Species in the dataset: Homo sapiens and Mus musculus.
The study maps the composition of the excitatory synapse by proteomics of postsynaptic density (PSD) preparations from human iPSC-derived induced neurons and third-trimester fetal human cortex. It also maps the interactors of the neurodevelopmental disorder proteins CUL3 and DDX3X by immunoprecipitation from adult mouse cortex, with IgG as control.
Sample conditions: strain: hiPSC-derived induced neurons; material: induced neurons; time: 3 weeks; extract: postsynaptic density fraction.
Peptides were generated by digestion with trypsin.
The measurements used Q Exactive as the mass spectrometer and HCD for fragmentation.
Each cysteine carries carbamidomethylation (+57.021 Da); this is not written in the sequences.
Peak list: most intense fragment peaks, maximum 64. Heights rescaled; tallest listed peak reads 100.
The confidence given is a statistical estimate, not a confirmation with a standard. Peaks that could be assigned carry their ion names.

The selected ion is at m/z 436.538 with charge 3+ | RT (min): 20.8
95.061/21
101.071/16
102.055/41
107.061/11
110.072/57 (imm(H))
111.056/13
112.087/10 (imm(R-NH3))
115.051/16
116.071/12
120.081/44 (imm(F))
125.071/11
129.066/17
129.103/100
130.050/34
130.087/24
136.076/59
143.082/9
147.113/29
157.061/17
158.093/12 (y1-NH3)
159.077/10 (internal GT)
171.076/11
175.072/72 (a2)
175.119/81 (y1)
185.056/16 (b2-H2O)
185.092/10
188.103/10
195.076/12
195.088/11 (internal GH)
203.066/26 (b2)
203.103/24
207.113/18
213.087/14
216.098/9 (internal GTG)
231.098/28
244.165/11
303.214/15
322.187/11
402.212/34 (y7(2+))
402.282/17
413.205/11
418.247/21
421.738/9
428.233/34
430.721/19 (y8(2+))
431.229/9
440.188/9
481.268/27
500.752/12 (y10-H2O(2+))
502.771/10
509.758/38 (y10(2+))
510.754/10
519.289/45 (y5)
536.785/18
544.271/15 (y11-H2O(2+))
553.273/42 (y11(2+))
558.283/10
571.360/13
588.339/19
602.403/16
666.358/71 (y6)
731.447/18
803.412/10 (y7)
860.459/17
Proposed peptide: DSSGTGHFTSGVR - 99%
Modified residues: none
Elemental formula: C53H82N18O21
Calculated monoisotopic mass: 1306.5902 Da
Share of listed intensity explained: 42%
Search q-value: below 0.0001
Taxon: Homo sapiens
Precursor neutral mass: 1306.592 Da